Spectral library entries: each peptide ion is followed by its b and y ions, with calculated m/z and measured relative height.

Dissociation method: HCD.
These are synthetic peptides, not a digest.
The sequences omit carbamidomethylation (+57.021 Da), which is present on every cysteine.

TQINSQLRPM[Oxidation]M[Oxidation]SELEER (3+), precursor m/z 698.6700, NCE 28
(175.12,2) y1
(230.11,77) b2
(304.16,6) y2
(343.20,10) b3
(457.24,2) b4
(544.27,2) b5
(546.29,2) y4
(577.25,6) y9++
(655.30,12) y10++
(672.33,2) b6
(675.33,3) y5
(711.84,14) y11++
(762.36,2) y6
(775.87,9) y12++
(819.38,23) y13++
(876.41,68) y14++
(932.95,100) y15++
(941.52,1) b8
(996.98,1) y16++
(1153.49,3) y9

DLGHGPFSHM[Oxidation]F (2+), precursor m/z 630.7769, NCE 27
(166.09,45) y1
(229.12,12) b2
(313.12,62) y2
(423.20,51) b4
(450.18,21) y3
(474.72,65) b9++
(480.22,35) b5
(488.21,50) y8++
(516.72,67) y9++
(537.21,11) y4
(548.24,100) b10++
(573.26,34) y10++
(724.34,19) b7
(781.33,27) y6
(811.37,14) b8
(838.36,76) y7
(948.43,28) b9
(975.41,6) y8
(1032.44,11) y9

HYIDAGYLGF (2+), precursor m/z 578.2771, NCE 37
(166.09,100) y1
(223.11,66) y2
(301.13,49) b2
(336.19,4) y3
(414.21,15) b3
(529.24,17) b4
(600.28,12) b5
(657.30,82) b6
(820.36,48) b7
(933.45,3) b8
(990.47,1) b9

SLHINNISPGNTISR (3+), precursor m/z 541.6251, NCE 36
(175.12,7) y1
(201.12,3) b2
(262.15,5) y2
(338.18,27) b3
(340.18,9) b6++
(372.70,22) y7++
(375.24,5) y3
(396.72,1) b7++
(416.22,2) y8++
(440.24,2) b8++
(451.27,11) b4
(476.28,7) y4
(565.31,11) b5
(590.33,11) y5
(647.35,29) y6
(679.35,52) b6
(681.36,1) b13++
(744.40,100) y7
(792.44,7) b7
(831.43,30) y8
(879.47,1) b8

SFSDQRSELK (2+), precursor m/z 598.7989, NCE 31
(147.11,45) y1
(235.11,37) b2
(260.20,55) y2
(322.14,5) b3
(380.72,21) y6++
(437.17,5) b4
(438.23,5) y7++
(469.20,5) b8++
(476.27,5) y4
(481.75,29) y8++
(555.28,20) y9++
(632.37,7) y5
(721.33,7) b6
(760.43,43) y6
(808.36,5) b7
(875.46,21) y7
(937.40,97) b8
(962.49,100) y8
(1050.49,47) b9

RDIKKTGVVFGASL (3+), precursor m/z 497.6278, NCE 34
(132.10,100) y1
(219.13,67) y2
(272.14,14) b2
(321.21,6) b5++
(371.73,2) b6++
(385.22,7) b3
(400.24,3) b7++
(449.78,22) b8++
(499.31,28) b9++
(513.31,18) b4
(572.85,14) b10++
(601.36,33) b11++
(636.87,41) b12++
(641.41,6) b5
(680.39,18) b13++
(742.46,2) b6
(799.48,2) b7
(898.55,8) b8
(997.62,5) b9

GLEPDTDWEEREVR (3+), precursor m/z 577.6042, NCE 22
(171.11,31) b2
(274.19,2) y2
(300.16,12) b3
(409.21,2) y6++
(502.25,5) y7++
(559.76,4) y8++
(610.29,5) y9++
(667.80,5) y10++
(716.33,100) y11++
(780.85,19) y12++

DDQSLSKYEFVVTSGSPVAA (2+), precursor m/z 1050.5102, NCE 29
(161.09,4) y2
(231.06,2) b2
(260.16,3) y3
(357.21,100) y4
(359.12,4) b3
(444.25,7) y5
(446.15,7) b4
(501.27,5) y6
(559.24,5) b5
(588.30,8) y7
(607.27,5) b10++
(646.27,6) b6
(656.81,17) b11++
(689.35,19) y8
(706.34,10) b12++
(727.88,1) y14++
(756.86,8) b13++
(774.36,2) b7
(788.41,11) y9
(800.38,2) b14++
(872.41,1) b16++
(887.48,2) y10
(920.93,3) b17++
(937.43,9) b8
(970.47,4) b18++
(993.00,8) y19++
(1005.99,13) b19++
(1066.47,13) b9
(1213.54,9) b10
(1312.61,13) b11
(1411.67,8) b12